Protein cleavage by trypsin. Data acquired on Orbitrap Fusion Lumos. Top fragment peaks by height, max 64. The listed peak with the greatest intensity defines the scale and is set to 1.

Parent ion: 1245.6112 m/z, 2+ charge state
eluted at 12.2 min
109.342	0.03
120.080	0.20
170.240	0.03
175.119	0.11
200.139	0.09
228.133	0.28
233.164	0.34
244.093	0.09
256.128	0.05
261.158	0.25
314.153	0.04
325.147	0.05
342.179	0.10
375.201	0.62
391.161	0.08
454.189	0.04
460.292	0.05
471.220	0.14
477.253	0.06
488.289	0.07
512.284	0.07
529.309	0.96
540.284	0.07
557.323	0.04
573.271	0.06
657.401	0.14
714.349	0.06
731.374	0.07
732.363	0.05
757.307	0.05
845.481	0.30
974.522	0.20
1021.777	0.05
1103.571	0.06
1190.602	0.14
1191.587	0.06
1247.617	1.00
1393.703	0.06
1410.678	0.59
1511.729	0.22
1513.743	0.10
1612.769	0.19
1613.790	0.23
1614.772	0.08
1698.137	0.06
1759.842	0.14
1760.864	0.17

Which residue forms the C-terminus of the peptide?
Arginine, symbol R.

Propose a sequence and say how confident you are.
FINLNEFTTYGSEESTKPASVR, 0.99

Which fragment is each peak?
* 1247.617 = y12
* 529.309 = y5
* 375.201 = b3
* 1410.678 = y13
* 233.164 = a2
* 845.481 = y8
* 228.133 = internal IN
* 261.158 = b2
* 1511.729 = y14
* 974.522 = y9
* 120.080 = immonium F
* 1612.769 = y15
* 657.401 = y6
* 1190.602 = y11
* 1759.842 = y16
* 471.220 = internal NLNE
* 175.119 = y1
* 244.093 = internal NE
* 200.139 = internal IN-CO
* 391.161 = internal NEF
* 731.374 = b6
* 488.289 = b4
* 512.284 = y5-NH3
* 1103.571 = y10
* 714.349 = b6-NH3
* 460.292 = a4
* 256.128 = internal PAS

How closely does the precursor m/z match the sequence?
The theoretical m/z is 1245.6110, which gives an error of +0.2 ppm.

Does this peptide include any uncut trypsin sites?
There are none.

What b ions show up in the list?
b2, b3, b4 and b6.